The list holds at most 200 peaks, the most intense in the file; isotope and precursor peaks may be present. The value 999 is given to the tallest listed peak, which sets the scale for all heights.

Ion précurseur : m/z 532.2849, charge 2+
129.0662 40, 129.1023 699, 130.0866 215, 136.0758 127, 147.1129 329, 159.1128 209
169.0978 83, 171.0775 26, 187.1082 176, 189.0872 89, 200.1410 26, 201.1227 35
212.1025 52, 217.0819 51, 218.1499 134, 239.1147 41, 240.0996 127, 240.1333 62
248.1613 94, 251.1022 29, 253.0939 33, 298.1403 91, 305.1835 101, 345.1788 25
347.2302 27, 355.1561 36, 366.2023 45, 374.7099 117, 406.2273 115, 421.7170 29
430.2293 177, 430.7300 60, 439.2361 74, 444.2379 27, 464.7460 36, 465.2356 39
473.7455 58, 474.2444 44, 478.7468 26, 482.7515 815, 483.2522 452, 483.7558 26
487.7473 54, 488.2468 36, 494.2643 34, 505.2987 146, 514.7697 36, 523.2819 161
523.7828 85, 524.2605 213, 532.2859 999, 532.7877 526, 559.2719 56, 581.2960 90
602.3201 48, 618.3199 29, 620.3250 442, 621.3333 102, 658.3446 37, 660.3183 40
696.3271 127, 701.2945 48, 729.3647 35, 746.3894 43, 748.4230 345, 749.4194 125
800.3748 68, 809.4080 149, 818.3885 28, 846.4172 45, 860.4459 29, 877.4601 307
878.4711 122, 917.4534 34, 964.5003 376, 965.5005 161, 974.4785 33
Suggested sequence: VSEKDVTSAK - high
Modifications: none | Mass error: -0.4 ppm | Bond coverage: 9 of 9 | Source protein: Leucine-rich PPR motif-containing protein, mitochondrial (LRPPRC, P42704) | Species: Homo sapiens | Cleavage: one end was not made by the enzyme | Order not shown by the fragments: none
Peak labels: 147.1129 is y(1) +K, 218.1499 is y(2) +A, 305.1835 is y(3) +S, 406.2273 is y(4) +T, 505.2987 is y(5) +V, 620.3250 is y(6) +D, 748.4230 is y(7) +K, 374.7099 is y(7)^2, 877.4601 is y(8) +E, 439.2361 is y(8)^2, 964.5003 is y(9) +S, 482.7515 is y(9)^2, 187.1082 is b(2) +VS, 444.2379 is b(4) +EK, 559.2719 is b(5) +D, 658.3446 is b(6) +V, 846.4172 is b(8) +TS, 917.4534 is b(9) +A, 129.1023 is y(1)-H2O, 130.0866 is y(1)-NH3, 200.1410 is y(2)-H2O, 201.1227 is y(2)-NH3, 602.3201 is y(6)-H2O, 366.2023 is y(7)-NH3^2, 860.4459 is y(8)-NH3, 430.2293 is y(8)-H2O^2, 473.7455 is y(9)-H2O^2, 169.0978 is b(2)-H2O, 298.1403 is b(3)-H2O, 159.1128 is a(2), 523.2819 is precursor-H2O^2, 532.2859 is precursor^2, 171.0775 is TS-H2O internal, 189.0872 is TS internal, 217.0819 is SE internal, 345.1788 is SEK internal, 430.7300 is y(8)-H2O^2 13C, 474.2444 is y(9)-H2O^2 13C, 483.2522 is y(9)^2 13C, 483.7558 is y(9)^2 13C2, 523.7828 is precursor-H2O^2 13C, 532.7877 is precursor^2 13C, 621.3333 is y(6) 13C, 749.4194 is y(7) 13C, 878.4711 is y(8) 13C, 965.5005 is y(9) 13C

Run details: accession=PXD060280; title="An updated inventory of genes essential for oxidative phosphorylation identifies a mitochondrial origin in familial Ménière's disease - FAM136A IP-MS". Material from Homo sapiens was analysed. Protease for the digest: trypsin. Fragmentation by HCD; spectra measured on Orbitrap Exploris 480.